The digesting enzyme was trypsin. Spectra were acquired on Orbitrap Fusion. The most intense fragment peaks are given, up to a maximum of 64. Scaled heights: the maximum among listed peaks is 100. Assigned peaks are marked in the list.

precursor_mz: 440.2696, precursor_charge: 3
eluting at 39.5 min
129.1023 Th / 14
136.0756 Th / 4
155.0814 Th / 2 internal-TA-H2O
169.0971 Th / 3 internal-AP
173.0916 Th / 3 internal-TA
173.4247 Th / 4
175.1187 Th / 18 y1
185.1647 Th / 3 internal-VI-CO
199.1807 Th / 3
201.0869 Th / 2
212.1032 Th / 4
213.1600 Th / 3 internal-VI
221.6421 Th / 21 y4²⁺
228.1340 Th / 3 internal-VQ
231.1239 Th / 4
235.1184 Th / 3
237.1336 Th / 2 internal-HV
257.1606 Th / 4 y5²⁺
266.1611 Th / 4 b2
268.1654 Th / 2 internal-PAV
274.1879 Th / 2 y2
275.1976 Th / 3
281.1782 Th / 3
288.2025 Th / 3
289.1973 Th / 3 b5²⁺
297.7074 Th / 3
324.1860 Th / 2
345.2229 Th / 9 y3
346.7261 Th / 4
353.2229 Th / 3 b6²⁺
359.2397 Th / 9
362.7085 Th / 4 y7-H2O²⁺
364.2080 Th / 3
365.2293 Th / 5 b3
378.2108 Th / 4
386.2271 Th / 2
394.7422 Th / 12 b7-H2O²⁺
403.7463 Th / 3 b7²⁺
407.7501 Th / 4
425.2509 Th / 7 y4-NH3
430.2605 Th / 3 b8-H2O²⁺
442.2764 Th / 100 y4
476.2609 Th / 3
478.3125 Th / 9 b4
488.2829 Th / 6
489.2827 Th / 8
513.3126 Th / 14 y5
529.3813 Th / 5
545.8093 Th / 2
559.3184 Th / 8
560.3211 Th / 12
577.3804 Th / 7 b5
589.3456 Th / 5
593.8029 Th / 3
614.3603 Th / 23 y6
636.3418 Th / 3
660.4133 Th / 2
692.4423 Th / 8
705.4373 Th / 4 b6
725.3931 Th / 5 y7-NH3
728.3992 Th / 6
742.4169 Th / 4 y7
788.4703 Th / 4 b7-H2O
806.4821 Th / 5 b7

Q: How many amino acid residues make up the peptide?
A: The peptide is 12 residues long.

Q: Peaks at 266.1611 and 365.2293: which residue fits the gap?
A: Measured gap 99.0682 versus residue mass 99.0684: a match to valine (V).

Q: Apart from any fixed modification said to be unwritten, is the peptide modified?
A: None to report.

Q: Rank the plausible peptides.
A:
#1 KHVIVQTAPAVR (99%)